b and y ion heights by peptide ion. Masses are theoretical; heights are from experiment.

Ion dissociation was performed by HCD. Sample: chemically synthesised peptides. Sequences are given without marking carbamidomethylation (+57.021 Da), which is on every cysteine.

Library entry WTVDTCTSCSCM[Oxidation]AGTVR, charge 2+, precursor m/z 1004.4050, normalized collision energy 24
175.1190 33 y1+
274.1874 27 y2+
288.1343 36 b2+
375.2350 20 y3+
432.2565 47 y4+
502.2296 51 b4+
503.2936 23 y5+
603.2773 34 b5+
650.3290 22 y6+
753.7938 8 y13++
763.3079 19 b6+
810.3597 26 y7+
860.8415 100 y15++
864.3557 21 b7+
897.3917 56 y8+
911.3654 20 y16++
951.3876 9 b8+
1057.4224 63 y9+
1111.4183 7 b9+
1144.4543 81 y10+
1245.5021 75 y11+
1405.5327 57 y12+
1506.5803 40 y13+
1621.6073 40 y14+

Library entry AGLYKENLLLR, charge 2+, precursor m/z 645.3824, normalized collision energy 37
129.0659 3 b2+
175.1190 28 y1+
242.1499 29 b3+
288.2030 9 y2+
401.2871 11 y3+
405.2133 1 b4+
443.2794 17 y7++
514.3712 9 y4+
524.8111 11 y8++
609.8639 7 y10++
628.4141 42 y5+
662.3508 3 b6+
757.4567 100 y6+
776.3937 1 b7+
885.5516 80 y7+
889.4778 1 b8+
1002.5618 1 b9+
1048.6150 49 y8+
1161.6990 3 y9+
1218.7205 1 y10+

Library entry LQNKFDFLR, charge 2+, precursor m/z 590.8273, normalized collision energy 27
175.1190 18 y1+
242.1499 75 b2+
288.2030 5 y2+
356.1928 14 b3+
413.2345 4 y6++
435.2714 39 y3+
470.2560 50 y7++
484.2878 5 b4+
503.7715 1 b8++
534.2853 40 y8++
550.2984 26 y4+
631.3562 7 b5+
697.3668 74 y5+
746.3832 13 b6+
825.4617 26 y6+
893.4516 2 b7+
939.5047 100 y7+
1006.5356 3 b8+
1067.5632 3 y8+

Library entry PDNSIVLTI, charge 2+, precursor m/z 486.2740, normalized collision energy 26
132.1019 82 y1+
233.1496 100 y2+
346.2336 16 y3+
414.1619 13 b4+
527.2460 31 b5+
626.3144 72 b6+
739.3985 20 b7+

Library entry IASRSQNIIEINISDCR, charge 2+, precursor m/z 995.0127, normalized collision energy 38
175.1190 10 y1+
185.1284 3 b2+
335.1496 100 y2+
428.2616 7 b4+
435.7432 2 b8++
537.2086 3 y4+
650.2927 2 y5+
757.3951 7 b7+
764.3356 8 y6+
870.4792 7 b8+
877.4196 13 y7+
983.5632 6 b9+
1006.4622 9 y8+
1112.6058 17 b10+
1119.5463 14 y9+
1225.6899 2 b11+
1232.6304 6 y10+
1339.7328 6 b12+
1346.6732 2 y11+
1561.7639 5 y13+
1654.8759 14 b15+

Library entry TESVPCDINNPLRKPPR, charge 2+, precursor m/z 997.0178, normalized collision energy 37
175.1190 26 y1+
231.0975 50 b2+
272.1717 9 y2+
318.1296 58 b3+
369.2245 55 y3+
489.3038 5 y8++
497.3195 28 y4+
546.3253 9 y9++
602.8673 100 y10++
788.9225 38 y13++
838.4567 8 y14++
863.5574 11 y7+
881.9727 23 y15++
1576.8376 7 y13+
1624.8112 11 b14+

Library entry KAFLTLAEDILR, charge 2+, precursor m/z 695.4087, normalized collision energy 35
175.1190 31 y1+
200.1394 23 b2+
288.2030 7 y2+
347.2078 21 b3+
401.2871 42 y3+
460.2918 22 b4+
516.3140 17 y4+
561.3395 8 b5+
631.3611 1 y11++
645.3566 16 y5+
674.4236 5 b6+
716.3937 53 y6+
745.4607 2 b7+
829.4778 51 y7+
874.5033 1 b8+
930.5255 100 y8+
989.5302 4 b9+
1043.6095 47 y9+
1102.6143 1 b10+
1190.6780 50 y10+
1215.6984 1 b11+
1261.7151 34 y11+

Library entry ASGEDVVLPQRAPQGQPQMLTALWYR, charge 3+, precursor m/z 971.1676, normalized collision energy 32
159.0764 5 b2+
175.1190 8 y1+
216.0979 2 b3+
338.1823 3 y2+
345.1405 6 b4+
460.1674 11 b5+
524.2616 4 y3+
559.2358 15 b6+
637.3456 3 y4+
639.8368 6 y10++
658.3043 9 b7+
708.3828 5 y5+
753.3890 3 b15++
771.3883 5 b8+
809.4304 10 y6+
817.4183 1 b16++
844.9325 3 y14++
880.4510 2 y15++
922.5145 8 y7+
958.5016 5 y16++
1022.5309 3 y17++
1053.5551 11 y8+
1071.0573 100 y18++
1127.5994 44 y19++
1152.6007 2 b11+
1177.1335 37 y20++
1181.6135 3 y9+
1223.6378 3 b12+
1226.6677 8 y21++
1278.6664 26 y10+
1284.1812 8 y22++
1448.7493 1 b14+
1463.7463 3 y12+
1505.7706 1 b15+
1633.8292 5 b16+
1688.8577 2 y14+
1759.8949 1 y15+

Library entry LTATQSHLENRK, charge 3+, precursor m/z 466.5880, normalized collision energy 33
147.1128 2 y1+
215.1390 18 b2+
303.2139 7 y2+
330.1954 1 y5++
398.7249 9 y6++
417.2568 14 y3+
442.2408 12 y7++
506.2701 12 y8++
546.2994 17 y4+
556.7940 51 y9++
592.3126 100 y10++
642.8364 81 y11++
659.3835 23 y5+
739.3734 2 b7+
796.4424 19 y6+
883.4744 22 y7+
1011.5330 6 y8+
1112.5807 2 y9+